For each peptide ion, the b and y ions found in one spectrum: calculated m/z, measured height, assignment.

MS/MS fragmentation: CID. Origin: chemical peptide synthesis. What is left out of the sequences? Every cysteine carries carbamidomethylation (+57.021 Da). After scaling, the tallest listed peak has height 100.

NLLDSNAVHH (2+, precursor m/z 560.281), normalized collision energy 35
Masse 228.13, Int. 32.0 [b2];
Masse 293.14, Int. 9.0 [y2];
Masse 332.66, Int. 1.0 [y6 2+];
Masse 341.22, Int. 37.0 [b3];
Masse 392.20, Int. 13.0 [y3];
Masse 446.72, Int. 50.0 [y8 2+];
Masse 456.25, Int. 10.0 [b4];
Masse 463.24, Int. 12.0 [y4];
Masse 503.26, Int. 14.0 [y9 2+];
Masse 543.28, Int. 19.0 [b5];
Masse 577.28, Int. 7.0 [y5];
Masse 657.32, Int. 3.0 [b6];
Masse 664.32, Int. 31.0 [y6];
Masse 728.36, Int. 6.0 [b7];
Masse 779.34, Int. 100.0 [y7];
Masse 827.43, Int. 5.0 [b8];
Masse 892.43, Int. 89.0 [y8];
Masse 964.48, Int. 9.0 [b9]

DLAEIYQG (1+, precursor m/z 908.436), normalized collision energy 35
Masse 300.16, Int. 3.0 [b3];
Masse 367.16, Int. 6.0 [y3];
Masse 429.20, Int. 21.0 [b4];
Masse 480.25, Int. 6.0 [y4];
Masse 542.28, Int. 68.0 [b5];
Masse 609.29, Int. 6.0 [y5];
Masse 680.33, Int. 7.0 [y6];
Masse 705.35, Int. 91.0 [b6];
Masse 793.41, Int. 1.0 [y7];
Masse 833.40, Int. 100.0 [b7]

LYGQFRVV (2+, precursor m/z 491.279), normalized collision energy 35
Masse 217.15, Int. 5.0 [y2];
Masse 277.15, Int. 39.0 [b2];
Masse 324.70, Int. 1.0 [y5 2+];
Masse 334.18, Int. 6.0 [b3];
Masse 353.21, Int. 2.0 [y6 2+];
Masse 373.26, Int. 10.0 [y3];
Masse 383.21, Int. 8.0 [b6 2+];
Masse 432.74, Int. 65.0 [b7 2+];
Masse 434.74, Int. 15.0 [y7 2+];
Masse 462.23, Int. 18.0 [b4];
Masse 520.32, Int. 21.0 [y4];
Masse 609.30, Int. 9.0 [b5];
Masse 648.38, Int. 6.0 [y5];
Masse 705.40, Int. 100.0 [y6];
Masse 765.40, Int. 12.0 [b6];
Masse 864.47, Int. 10.0 [b7];
Masse 868.47, Int. 8.0 [y7]

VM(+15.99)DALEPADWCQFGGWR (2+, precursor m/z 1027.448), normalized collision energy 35
Masse 362.14, Int. 2.0 [b3];
Masse 418.22, Int. 1.0 [y3];
Masse 433.18, Int. 2.0 [b4];
Masse 475.24, Int. 6.0 [y4];
Masse 546.26, Int. 5.0 [b5];
Masse 622.31, Int. 6.0 [y5];
Masse 675.30, Int. 19.0 [b6];
Masse 690.30, Int. 2.0 [y11 2+];
Masse 750.37, Int. 5.0 [y6];
Masse 843.39, Int. 3.0 [b8];
Masse 904.40, Int. 3.0 [y15 2+];
Masse 910.40, Int. 11.0 [y7];
Masse 958.42, Int. 6.0 [b9];
Masse 977.91, Int. 3.0 [y16 2+];
Masse 1096.48, Int. 12.0 [y8];
Masse 1144.50, Int. 4.0 [b10];
Masse 1211.51, Int. 8.0 [y9];
Masse 1282.54, Int. 2.0 [y10];
Masse 1304.53, Int. 2.0 [b11];
Masse 1379.59, Int. 100.0 [y11];
Masse 1432.59, Int. 4.0 [b12];
Masse 1508.64, Int. 20.0 [y12];
Masse 1579.66, Int. 4.0 [b13];
Masse 1621.72, Int. 6.0 [y13];
Masse 1636.68, Int. 1.0 [b14];
Masse 1692.76, Int. 1.0 [y14];
Masse 1693.70, Int. 2.0 [b15];
Masse 1807.79, Int. 2.0 [y15];
Masse 1879.78, Int. 2.0 [b16]

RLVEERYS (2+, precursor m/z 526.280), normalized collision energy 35
Masse 269.11, Int. 8.7 [y2];
Masse 270.19, Int. 4.3 [b2];
Masse 369.26, Int. 11.6 [b3];
Masse 392.23, Int. 100.0 [b6 2+];
Masse 425.21, Int. 31.9 [y3];
Masse 448.23, Int. 2.9 [y7 2+];
Masse 473.76, Int. 13.0 [b7 2+];
Masse 498.30, Int. 81.2 [b4];
Masse 554.26, Int. 73.9 [y4];
Masse 627.35, Int. 34.8 [b5];
Masse 683.30, Int. 5.8 [y5];
Masse 782.37, Int. 14.5 [y6];
Masse 783.45, Int. 4.3 [b6];
Masse 895.45, Int. 21.7 [y7]

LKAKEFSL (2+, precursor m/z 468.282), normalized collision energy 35
Masse 219.13, Int. 6.0 [y2];
Masse 242.19, Int. 18.0 [b2];
Masse 313.22, Int. 3.0 [b3];
Masse 359.22, Int. 1.0 [b6 2+];
Masse 366.20, Int. 2.0 [y3];
Masse 402.73, Int. 11.0 [b7 2+];
Masse 411.74, Int. 35.0 [y7 2+];
Masse 441.32, Int. 4.0 [b4];
Masse 495.24, Int. 2.0 [y4];
Masse 570.36, Int. 3.0 [b5];
Masse 623.34, Int. 7.0 [y5];
Masse 694.38, Int. 100.0 [y6];
Masse 717.43, Int. 7.0 [b6];
Masse 804.46, Int. 8.0 [b7];
Masse 822.47, Int. 5.0 [y7]

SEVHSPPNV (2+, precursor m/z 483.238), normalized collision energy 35
Masse 217.08, Int. 9.0 [b2];
Masse 232.13, Int. 4.0 [y2];
Masse 316.15, Int. 1.0 [b3];
Masse 329.18, Int. 9.0 [y3];
Masse 367.68, Int. 6.0 [b7 2+];
Masse 375.20, Int. 1.0 [y7 2+];
Masse 424.70, Int. 100.0 [b8 2+];
Masse 426.23, Int. 14.0 [y4];
Masse 453.21, Int. 8.0 [b4];
Masse 513.27, Int. 6.0 [y5];
Masse 540.24, Int. 11.0 [b5];
Masse 637.29, Int. 5.0 [b6];
Masse 650.33, Int. 3.0 [y6];
Masse 734.35, Int. 8.0 [b7];
Masse 749.39, Int. 13.0 [y7];
Masse 848.39, Int. 18.0 [b8]